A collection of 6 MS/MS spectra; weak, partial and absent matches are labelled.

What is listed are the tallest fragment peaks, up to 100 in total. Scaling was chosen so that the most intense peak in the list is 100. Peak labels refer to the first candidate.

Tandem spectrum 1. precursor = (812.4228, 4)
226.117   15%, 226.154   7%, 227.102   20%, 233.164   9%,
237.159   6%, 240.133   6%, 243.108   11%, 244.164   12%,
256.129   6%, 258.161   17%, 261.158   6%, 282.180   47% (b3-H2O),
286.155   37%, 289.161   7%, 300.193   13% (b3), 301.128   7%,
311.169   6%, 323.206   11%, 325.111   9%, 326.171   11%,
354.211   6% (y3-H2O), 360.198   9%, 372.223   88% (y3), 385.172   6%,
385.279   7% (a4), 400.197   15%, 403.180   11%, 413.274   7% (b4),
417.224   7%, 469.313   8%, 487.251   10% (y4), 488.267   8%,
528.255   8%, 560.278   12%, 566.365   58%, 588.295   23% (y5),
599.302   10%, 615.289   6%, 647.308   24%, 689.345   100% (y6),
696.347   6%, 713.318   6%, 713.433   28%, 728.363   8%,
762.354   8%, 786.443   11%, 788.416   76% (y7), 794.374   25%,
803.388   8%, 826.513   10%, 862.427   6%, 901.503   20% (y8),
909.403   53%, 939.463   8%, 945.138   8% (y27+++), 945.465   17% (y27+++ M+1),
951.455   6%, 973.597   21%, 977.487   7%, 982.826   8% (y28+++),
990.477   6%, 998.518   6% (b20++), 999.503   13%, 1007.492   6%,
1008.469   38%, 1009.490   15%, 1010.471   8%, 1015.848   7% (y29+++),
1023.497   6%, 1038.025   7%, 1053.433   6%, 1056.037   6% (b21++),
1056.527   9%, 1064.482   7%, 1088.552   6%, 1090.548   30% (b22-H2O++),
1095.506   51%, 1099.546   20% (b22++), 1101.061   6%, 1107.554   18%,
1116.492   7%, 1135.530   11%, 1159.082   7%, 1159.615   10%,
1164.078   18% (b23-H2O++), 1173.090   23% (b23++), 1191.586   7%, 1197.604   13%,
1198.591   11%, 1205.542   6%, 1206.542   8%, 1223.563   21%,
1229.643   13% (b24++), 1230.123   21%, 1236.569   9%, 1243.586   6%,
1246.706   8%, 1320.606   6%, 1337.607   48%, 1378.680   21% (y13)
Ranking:
1. VTVISSSSTKAEEAINHLGADSFLVTTDPQK picked at isotope +1: fairly high, 90%

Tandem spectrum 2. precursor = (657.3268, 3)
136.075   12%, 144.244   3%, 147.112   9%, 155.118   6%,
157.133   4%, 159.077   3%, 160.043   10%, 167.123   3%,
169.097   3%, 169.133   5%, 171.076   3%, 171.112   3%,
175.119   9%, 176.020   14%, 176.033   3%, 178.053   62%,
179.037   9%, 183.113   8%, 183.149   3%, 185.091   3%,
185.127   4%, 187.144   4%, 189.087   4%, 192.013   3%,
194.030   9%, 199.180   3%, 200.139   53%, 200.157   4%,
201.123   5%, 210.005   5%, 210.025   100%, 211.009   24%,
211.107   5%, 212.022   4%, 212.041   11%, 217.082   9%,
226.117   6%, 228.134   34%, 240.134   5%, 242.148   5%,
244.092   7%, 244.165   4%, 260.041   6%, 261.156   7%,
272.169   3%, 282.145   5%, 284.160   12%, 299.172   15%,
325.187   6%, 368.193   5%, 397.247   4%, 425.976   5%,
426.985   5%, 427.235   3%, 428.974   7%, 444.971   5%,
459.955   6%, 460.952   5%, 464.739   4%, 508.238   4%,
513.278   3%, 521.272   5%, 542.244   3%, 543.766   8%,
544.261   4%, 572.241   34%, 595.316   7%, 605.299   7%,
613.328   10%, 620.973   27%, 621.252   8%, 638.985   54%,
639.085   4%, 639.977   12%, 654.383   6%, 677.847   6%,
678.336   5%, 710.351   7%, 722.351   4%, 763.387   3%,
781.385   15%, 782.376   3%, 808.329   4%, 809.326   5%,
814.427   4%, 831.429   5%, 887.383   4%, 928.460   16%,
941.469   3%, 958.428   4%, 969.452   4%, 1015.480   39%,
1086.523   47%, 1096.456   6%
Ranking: unidentified

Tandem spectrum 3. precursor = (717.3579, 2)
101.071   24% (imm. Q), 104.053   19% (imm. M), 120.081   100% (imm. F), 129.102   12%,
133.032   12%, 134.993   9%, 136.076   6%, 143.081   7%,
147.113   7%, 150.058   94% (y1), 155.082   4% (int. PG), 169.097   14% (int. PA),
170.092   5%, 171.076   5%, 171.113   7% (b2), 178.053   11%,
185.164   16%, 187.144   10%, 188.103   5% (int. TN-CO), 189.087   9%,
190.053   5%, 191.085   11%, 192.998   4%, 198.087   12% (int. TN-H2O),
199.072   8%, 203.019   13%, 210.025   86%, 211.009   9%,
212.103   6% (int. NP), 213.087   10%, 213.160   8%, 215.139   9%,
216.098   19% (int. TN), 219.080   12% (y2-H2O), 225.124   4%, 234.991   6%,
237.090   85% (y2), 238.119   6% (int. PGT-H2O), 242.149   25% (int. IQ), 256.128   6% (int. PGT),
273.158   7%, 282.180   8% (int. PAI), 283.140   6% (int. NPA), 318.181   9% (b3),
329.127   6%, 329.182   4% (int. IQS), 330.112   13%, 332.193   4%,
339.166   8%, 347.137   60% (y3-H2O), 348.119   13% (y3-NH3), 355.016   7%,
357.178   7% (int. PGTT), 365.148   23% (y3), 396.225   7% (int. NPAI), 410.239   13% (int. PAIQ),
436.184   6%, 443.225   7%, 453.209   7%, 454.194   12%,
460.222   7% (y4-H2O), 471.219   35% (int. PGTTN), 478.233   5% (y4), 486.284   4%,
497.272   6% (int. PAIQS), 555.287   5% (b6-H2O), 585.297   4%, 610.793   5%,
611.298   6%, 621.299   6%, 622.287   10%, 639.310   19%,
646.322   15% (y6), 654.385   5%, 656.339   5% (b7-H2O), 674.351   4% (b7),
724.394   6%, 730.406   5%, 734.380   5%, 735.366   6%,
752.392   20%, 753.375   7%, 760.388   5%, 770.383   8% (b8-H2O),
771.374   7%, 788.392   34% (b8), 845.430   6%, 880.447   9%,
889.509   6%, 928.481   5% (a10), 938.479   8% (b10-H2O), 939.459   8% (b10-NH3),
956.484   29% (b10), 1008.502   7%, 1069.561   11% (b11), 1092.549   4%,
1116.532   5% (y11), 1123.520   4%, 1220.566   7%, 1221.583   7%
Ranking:
1. LGFPGTTNPAIQSM: high, 99%

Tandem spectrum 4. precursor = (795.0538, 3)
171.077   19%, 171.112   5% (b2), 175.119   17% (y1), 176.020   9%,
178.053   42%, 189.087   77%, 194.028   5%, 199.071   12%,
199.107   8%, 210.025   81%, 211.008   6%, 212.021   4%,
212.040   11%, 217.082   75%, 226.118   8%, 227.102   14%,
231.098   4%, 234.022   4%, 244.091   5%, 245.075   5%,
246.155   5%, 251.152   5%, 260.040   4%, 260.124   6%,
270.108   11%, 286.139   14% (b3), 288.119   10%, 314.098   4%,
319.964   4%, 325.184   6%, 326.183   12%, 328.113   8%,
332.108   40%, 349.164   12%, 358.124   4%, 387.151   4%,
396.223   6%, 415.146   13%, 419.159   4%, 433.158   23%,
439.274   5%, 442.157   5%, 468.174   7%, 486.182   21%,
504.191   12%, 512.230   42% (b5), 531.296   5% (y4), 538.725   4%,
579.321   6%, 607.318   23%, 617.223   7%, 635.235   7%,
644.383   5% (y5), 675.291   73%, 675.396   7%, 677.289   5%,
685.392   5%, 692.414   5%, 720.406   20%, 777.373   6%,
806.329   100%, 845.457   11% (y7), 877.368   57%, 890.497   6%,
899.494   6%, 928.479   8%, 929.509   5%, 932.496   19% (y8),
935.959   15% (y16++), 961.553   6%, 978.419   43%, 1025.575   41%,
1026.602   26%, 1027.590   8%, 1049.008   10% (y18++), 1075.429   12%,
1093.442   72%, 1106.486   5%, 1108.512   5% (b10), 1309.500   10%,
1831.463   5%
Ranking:
1. LGDPEPYHQAENVSNSLNNKR picked at isotope +1: fairly high, 90%

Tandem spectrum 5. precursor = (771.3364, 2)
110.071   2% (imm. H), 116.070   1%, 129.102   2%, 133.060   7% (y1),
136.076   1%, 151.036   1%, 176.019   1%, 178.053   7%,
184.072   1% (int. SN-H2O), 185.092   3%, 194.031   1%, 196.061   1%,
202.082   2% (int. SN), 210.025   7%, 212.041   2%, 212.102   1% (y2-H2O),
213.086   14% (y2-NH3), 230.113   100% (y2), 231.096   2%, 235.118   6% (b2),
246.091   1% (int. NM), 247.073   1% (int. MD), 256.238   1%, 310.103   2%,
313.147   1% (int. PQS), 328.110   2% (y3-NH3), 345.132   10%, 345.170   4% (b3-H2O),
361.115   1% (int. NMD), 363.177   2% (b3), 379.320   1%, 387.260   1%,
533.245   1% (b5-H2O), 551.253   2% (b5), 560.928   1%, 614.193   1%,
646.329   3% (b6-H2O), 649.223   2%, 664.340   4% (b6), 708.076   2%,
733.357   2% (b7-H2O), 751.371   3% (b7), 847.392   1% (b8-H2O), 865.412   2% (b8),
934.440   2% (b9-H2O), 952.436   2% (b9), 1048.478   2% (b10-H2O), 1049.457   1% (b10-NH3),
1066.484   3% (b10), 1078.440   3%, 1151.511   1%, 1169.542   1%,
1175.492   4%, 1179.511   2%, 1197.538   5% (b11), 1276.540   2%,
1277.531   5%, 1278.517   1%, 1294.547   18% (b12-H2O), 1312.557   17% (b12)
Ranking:
1. HPQSTLSNSNMDPN: high, 99%

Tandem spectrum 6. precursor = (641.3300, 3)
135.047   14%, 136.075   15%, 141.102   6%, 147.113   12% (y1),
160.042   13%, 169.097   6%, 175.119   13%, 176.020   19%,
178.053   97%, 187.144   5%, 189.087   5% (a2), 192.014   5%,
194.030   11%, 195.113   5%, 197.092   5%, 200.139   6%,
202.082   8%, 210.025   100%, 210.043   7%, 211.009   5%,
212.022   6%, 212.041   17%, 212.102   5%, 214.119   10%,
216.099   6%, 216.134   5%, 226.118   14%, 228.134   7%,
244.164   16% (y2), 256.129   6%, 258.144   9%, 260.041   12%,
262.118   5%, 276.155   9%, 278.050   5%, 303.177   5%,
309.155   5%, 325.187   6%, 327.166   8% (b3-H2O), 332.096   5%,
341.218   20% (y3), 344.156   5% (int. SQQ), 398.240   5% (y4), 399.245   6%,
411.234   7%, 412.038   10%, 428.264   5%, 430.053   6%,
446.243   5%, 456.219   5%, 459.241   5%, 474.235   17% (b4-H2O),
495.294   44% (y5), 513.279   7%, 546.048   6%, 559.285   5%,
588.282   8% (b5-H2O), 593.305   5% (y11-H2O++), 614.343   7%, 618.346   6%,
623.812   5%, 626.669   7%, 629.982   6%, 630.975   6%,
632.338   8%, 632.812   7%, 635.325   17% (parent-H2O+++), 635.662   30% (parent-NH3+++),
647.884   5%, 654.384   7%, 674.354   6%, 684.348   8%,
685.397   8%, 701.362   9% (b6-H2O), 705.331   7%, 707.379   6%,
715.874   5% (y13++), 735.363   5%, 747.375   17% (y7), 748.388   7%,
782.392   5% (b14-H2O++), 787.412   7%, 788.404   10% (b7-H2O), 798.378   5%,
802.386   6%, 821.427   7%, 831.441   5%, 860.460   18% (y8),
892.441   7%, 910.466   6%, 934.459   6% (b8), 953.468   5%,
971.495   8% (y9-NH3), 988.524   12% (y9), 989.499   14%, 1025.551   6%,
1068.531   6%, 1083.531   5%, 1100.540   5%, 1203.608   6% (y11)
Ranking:
1. ESKFNLSQQIDHPGPPK: high, 99%

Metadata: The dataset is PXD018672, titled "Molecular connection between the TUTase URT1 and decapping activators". Species sampled: Arabidopsis thaliana. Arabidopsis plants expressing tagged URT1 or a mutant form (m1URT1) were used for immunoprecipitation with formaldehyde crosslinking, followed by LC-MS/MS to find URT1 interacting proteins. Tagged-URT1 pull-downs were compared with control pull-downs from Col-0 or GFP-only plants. The enzyme used for digestion was trypsin.